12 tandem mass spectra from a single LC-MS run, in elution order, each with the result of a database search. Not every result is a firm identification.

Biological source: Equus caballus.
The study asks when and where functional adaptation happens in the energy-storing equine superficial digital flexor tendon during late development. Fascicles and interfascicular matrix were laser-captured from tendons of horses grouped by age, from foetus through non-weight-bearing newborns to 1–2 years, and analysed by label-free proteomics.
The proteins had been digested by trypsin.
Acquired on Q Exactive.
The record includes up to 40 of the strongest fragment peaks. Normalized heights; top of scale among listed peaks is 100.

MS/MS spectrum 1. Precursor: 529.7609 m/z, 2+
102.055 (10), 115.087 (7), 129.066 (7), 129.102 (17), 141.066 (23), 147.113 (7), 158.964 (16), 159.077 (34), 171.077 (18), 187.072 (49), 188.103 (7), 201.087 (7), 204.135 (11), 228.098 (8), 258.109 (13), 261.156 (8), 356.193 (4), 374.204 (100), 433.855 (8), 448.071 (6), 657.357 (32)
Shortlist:
1) GEAGSP[+15.9949]GIP[+15.9949]GGK 70%
What each peak is: 147.11 (y1) | 204.14 (y2) | 261.16 (y3) | 374.20 (y4) | 657.36 (y7) | 187.07 (b2) | 258.11 (b3) | 129.10 (y1-H2O) | 356.19 (y4-H2O) | 159.08 (a2) | 129.07 (int. AG) | 171.08 (int. P[+15.9949]G) | 201.09 (int. EA) | 228.10 (int. P[+15.9949]GG) | 102.06 (imm. E)

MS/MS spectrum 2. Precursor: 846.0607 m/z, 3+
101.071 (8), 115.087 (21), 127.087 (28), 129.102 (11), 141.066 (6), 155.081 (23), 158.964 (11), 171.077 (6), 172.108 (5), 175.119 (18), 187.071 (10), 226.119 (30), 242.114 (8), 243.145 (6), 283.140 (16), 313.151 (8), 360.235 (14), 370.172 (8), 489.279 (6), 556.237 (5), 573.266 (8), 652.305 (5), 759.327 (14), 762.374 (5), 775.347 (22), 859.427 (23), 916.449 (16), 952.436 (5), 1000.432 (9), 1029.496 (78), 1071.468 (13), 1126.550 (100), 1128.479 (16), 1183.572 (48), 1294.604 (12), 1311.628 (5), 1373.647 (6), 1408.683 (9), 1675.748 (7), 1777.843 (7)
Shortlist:
1) GESGNKGEP[+15.9949]GAAGPQGPP[+15.9949]GPSGEEGKR 70%
What each peak is: 175.12 (y1) | 360.24 (y3) | 489.28 (y4) | 762.37 (y7) | 859.43 (y8) | 916.45 (y9) | 1029.50 (y10) | 1126.55 (y11) | 1183.57 (y12) | 1311.63 (y13) | 1408.68 (y14) | 1777.84 (y19) | 187.07 (b2) | 573.27 (b6) | 759.33 (b8) | 1000.43 (b11) | 1071.47 (b12) | 172.11 (y3-NH3++) | 1294.60 (y13-NH3) | 556.24 (b6-NH3) | 127.09 (int. GP-CO) | 155.08 (int. GP) | 171.08 (int. P[+15.9949]G) | 226.12 (int. PQ) | 242.11 (int. P[+15.9949]GA) | 243.15 (int. NK) | 283.14 (int. GPQ) | 313.15 (int. P[+15.9949]GAA) | 370.17 (int. P[+15.9949]GAAG) | 101.07 (imm. Q)

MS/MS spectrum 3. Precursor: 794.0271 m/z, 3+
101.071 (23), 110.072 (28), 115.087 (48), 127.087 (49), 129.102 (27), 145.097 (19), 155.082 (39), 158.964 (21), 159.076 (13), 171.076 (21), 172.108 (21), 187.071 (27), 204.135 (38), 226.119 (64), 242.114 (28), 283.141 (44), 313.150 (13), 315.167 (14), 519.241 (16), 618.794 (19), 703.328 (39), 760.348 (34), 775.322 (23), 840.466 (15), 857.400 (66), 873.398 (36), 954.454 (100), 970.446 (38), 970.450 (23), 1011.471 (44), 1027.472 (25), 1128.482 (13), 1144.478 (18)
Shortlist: no confident match

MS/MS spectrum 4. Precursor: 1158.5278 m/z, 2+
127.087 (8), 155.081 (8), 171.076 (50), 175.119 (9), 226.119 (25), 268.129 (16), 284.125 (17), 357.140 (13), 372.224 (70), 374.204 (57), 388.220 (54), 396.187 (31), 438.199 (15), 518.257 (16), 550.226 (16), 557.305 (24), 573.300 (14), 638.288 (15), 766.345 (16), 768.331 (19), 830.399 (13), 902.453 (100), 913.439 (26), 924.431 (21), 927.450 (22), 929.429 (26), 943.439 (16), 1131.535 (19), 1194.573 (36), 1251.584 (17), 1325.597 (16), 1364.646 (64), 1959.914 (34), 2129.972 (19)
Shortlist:
1) GEP[+15.9949]GPQGNAGAP[+15.9949]GPP[+15.9949]GPPGASGSP[+15.9949]GGK 35%
What each peak is: 374.20 (y4) | 518.26 (y6) | 830.40 (y10) | 927.45 (y11) | 1194.57 (y14) | 1251.58 (y15) | 1364.65 (y16) | 1959.91 (y23) | 2129.97 (y25) | 357.14 (b4) | 226.12 (int. PGA) | 268.13 (int. P[+15.9949]GP) | 396.19 (int. P[+15.9949]GPQ) | 438.20 (int. P[+15.9949]GPP[+15.9949]G)

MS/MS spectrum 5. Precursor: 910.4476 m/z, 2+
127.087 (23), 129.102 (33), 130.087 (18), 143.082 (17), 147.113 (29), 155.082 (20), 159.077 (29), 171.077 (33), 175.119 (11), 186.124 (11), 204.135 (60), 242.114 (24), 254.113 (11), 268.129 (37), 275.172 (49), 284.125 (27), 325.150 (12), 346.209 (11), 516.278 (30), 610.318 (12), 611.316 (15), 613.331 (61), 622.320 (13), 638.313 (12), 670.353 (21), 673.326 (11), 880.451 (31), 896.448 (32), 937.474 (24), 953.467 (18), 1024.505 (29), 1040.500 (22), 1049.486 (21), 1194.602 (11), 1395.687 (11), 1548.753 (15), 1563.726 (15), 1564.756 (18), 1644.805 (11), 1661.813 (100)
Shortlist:
1) TGP[+15.9949]P[+15.9949]GPSGISGPP[+15.9949]GPP[+15.9949]GAAGK 50%
2) TGPP[+15.9949]GP[+15.9949]SGISGPP[+15.9949]GPP[+15.9949]GAAGK 15%
Localization is not certain.
What each peak is, taking the likeliest candidate: 147.11 (y1) | 204.14 (y2) | 275.17 (y3) | 346.21 (y4) | 516.28 (y6) | 613.33 (y7) | 670.35 (y8) | 880.45 (y10) | 937.47 (y11) | 1024.51 (y12) | 1194.60 (y14) | 1548.75 (y18) | 1661.81 (y19) | 159.08 (b2) | 129.10 (y1-H2O) | 130.09 (y1-NH3) | 186.12 (y2-H2O) | 254.11 (b3-H2O) | 127.09 (int. GP-CO) | 143.08 (int. AA) | 155.08 (int. GP) | 171.08 (int. GP[+15.9949]) | 242.11 (int. GPS) | 268.13 (int. P[+15.9949]GP) | 284.13 (int. GP[+15.9949]P[+15.9949]) | 325.15 (int. GPP[+15.9949]G)

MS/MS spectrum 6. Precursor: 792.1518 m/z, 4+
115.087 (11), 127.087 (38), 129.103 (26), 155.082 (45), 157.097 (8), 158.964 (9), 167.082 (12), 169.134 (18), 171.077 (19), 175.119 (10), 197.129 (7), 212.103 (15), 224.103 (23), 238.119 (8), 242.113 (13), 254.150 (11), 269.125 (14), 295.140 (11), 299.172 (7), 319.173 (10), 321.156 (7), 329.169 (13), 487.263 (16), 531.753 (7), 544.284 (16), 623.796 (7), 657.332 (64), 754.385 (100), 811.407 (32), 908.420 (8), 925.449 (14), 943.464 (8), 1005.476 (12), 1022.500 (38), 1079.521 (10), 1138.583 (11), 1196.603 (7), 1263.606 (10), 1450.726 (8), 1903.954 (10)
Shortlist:
1) GTKGPKGENGP[+15.9949]VGPTGPVGAAGPSGPNGPP[+15.9949]GPAGSR 15%
2) GTKGP[+15.9949]KGENGPVGPTGPVGAAGPSGPNGPP[+15.9949]GPAGSR 15%
Localization is not certain.
What each peak is, taking the likeliest candidate: 175.12 (y1) | 319.17 (y3) | 487.26 (y5) | 544.28 (y6) | 657.33 (y7) | 329.17 (y7++) | 754.39 (y8) | 811.41 (y9) | 925.45 (y10) | 1022.50 (y11) | 1079.52 (y12) | 1263.61 (y14) | 1138.58 (b12) | 1450.73 (b16) | 908.42 (y10-NH3) | 1005.48 (y11-NH3) | 531.75 (y12-NH3++) | 623.80 (y14-NH3++) | 127.09 (int. GP-CO) | 129.10 (int. VG-CO) | 155.08 (int. GP) | 157.10 (int. VG) | 169.13 (int. PV-CO) | 171.08 (int. GP[+15.9949]) | 197.13 (int. PV) | 212.10 (int. PN) | 224.10 (int. GPS-H2O) | 242.11 (int. GPS) | 254.15 (int. VGP) | 269.13 (int. GPN) | 299.17 (int. VGAA)

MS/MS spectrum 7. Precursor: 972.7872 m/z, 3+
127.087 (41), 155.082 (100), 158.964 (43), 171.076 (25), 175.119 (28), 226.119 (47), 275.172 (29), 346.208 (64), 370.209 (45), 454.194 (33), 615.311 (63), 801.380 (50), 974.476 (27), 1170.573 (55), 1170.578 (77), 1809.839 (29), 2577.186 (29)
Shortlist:
1) GEP[+15.9949]GPP[+15.9949]GPAGFAGPPGADGQP[+15.9949]GAKGEPGDAGAK 15%
2) GEP[+15.9949]GPPGPAGFAGPP[+15.9949]GADGQP[+15.9949]GAKGEPGDAGAK 15%
Localization is not certain.
What each peak is, taking the likeliest candidate: 275.17 (y3) | 346.21 (y4) | 615.31 (y7) | 801.38 (y9) | 1170.57 (y13) | 454.19 (b5) | 226.12 (int. GPA) | 370.21 (int. P[+15.9949]GAK)

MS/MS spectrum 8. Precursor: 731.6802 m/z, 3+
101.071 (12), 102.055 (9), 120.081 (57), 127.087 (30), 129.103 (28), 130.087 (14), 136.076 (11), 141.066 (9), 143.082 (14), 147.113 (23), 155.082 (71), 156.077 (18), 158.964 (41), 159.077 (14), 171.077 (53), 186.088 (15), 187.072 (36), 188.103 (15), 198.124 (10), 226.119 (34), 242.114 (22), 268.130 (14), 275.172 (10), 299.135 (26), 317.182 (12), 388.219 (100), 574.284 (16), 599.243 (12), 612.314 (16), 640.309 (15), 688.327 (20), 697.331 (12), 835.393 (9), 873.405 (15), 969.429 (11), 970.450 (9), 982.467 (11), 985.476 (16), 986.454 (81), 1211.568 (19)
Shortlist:
1) GEVGPP[+15.9949]GPAGFPGAP[+15.9949]GQNGEP[+15.9949]GAK 35%
What each peak is: 147.11 (y1) | 275.17 (y3) | 388.22 (y4) | 574.28 (y6) | 688.33 (y7) | 873.41 (y9) | 986.45 (y10) | 1211.57 (y13) | 187.07 (b2) | 835.39 (b10) | 982.47 (b11) | 129.10 (y1-H2O) | 130.09 (y1-NH3) | 969.43 (y10-NH3) | 268.13 (b3-H2O) | 159.08 (a2) | 127.09 (int. GP-CO) | 143.08 (int. P[+15.9949]G-CO) | 155.08 (int. GP) | 171.08 (int. P[+15.9949]G) | 186.09 (int. GQ) | 226.12 (int. GPA) | 242.11 (int. GAP[+15.9949]) | 299.14 (int. P[+15.9949]GQ) | 599.24 (int. P[+15.9949]GQNGE) | 101.07 (imm. Q) | 102.06 (imm. E) | 120.08 (imm. F)

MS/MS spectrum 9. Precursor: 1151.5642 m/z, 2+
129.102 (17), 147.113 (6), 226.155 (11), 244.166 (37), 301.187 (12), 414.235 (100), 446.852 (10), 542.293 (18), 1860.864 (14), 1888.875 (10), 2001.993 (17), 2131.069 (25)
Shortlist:
1) AGMP[+15.9949]GPPGPVGPKGENGSVGEP[+15.9949]GPK 15%
2) AGMPGPP[+15.9949]GPVGPKGENGSVGEP[+15.9949]GPK 15%
Localization is not certain.
What each peak is, taking the likeliest candidate: 147.11 (y1) | 244.17 (y2) | 301.19 (y3) | 414.24 (y4) | 1888.88 (b21) | 129.10 (y1-H2O) | 226.16 (y2-H2O)

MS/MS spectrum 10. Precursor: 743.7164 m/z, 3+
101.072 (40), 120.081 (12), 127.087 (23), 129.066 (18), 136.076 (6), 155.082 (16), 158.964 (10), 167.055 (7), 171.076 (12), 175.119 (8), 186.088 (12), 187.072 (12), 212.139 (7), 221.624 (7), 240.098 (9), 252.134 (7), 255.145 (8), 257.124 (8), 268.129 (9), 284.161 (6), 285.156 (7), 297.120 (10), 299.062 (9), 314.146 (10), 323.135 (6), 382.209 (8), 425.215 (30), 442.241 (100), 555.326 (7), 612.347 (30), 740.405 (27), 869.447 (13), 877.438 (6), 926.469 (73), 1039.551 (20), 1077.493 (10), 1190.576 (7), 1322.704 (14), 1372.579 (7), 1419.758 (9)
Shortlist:
1) GAQGPPGSTGPP[+15.9949]GLIGEQGIP[+15.9949]GPR 70%
What each peak is: 175.12 (y1) | 442.24 (y4) | 221.62 (y4++) | 555.33 (y5) | 612.35 (y6) | 740.41 (y7) | 869.45 (y8) | 926.47 (y9) | 1039.55 (y10) | 1322.70 (y13) | 1419.76 (y14) | 129.07 (b2) | 257.12 (b3) | 314.15 (b4) | 1077.49 (b13) | 1190.58 (b14) | 255.15 (y2-NH3) | 425.22 (y4-NH3) | 240.10 (b3-NH3) | 297.12 (b4-NH3) | 101.07 (a2) | 127.09 (int. GP-CO) | 155.08 (int. GP) | 171.08 (int. P[+15.9949]G) | 186.09 (int. QG) | 187.07 (int. GE) | 252.13 (int. GPP) | 268.13 (int. GPP[+15.9949]) | 284.16 (int. P[+15.9949]GL)

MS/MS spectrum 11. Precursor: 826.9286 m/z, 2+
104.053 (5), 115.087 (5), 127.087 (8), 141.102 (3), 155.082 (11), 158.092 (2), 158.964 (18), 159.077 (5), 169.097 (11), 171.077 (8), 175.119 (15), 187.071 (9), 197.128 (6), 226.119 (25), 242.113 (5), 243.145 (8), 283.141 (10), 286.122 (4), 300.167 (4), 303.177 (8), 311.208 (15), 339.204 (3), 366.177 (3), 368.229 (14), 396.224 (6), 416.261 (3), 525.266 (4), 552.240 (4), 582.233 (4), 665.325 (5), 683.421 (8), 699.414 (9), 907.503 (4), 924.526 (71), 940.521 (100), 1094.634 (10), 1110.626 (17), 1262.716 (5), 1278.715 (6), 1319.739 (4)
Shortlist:
1) GEMGPAGIP[+15.9949]GAP[+15.9949]GLIGAR 60%
2) GEM[+15.9949]GPAGIPGAP[+15.9949]GLIGAR 5%
3) GEM[+15.9949]GPAGIP[+15.9949]GAPGLIGAR 5%
Localization is not certain.
What each peak is, taking the likeliest candidate: 175.12 (y1) | 303.18 (y3) | 416.26 (y4) | 699.41 (y7) | 940.52 (y10) | 1110.63 (y12) | 1278.72 (y14) | 187.07 (b2) | 158.09 (y1-NH3) | 582.23 (b7-H2O) | 159.08 (a2) | 226.12 (int. GPA) | 242.11 (int. P[+15.9949]GA) | 283.14 (int. GPAG) | 286.12 (int. MGP) | 339.20 (int. PAGI) | 525.27 (int. P[+15.9949]GAP[+15.9949]GL) | 104.05 (imm. M)

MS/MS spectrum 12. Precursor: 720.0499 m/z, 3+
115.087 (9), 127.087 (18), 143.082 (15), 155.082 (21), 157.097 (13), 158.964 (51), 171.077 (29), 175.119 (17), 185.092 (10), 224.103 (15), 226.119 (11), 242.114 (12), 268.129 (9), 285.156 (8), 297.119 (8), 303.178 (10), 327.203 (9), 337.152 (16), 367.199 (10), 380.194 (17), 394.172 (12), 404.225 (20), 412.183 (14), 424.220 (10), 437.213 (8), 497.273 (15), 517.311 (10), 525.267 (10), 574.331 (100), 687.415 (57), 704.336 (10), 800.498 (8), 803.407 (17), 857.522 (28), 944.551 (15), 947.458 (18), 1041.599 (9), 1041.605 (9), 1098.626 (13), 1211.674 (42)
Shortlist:
1) GSP[+15.9949]GPQGPPGVP[+15.9949]GPSGLIGITGAR 55%
2) GSPGPQGPP[+15.9949]GVP[+15.9949]GPSGLIGITGAR 15%
Localization is not certain.
What each peak is, taking the likeliest candidate: 175.12 (y1) | 303.18 (y3) | 404.23 (y4) | 517.31 (y5) | 574.33 (y6) | 687.42 (y7) | 800.50 (y8) | 857.52 (y9) | 944.55 (y10) | 1041.61 (y11) | 1098.63 (y12) | 1211.67 (y13) | 412.18 (b5) | 947.46 (b11) | 297.12 (b4-H2O) | 394.17 (b5-H2O) | 127.09 (int. GP-CO) | 143.08 (int. P[+15.9949]G-CO) | 155.08 (int. GP) | 157.10 (int. GV) | 171.08 (int. P[+15.9949]G) | 185.09 (int. PS) | 224.10 (int. GPS-H2O) | 226.12 (int. PQ) | 242.11 (int. GPS) | 268.13 (int. P[+15.9949]GP) | 367.20 (int. PGVP[+15.9949]) | 380.19 (int. PQGP) | 424.22 (int. PGVP[+15.9949]G) | 525.27 (int. P[+15.9949]GPSGL)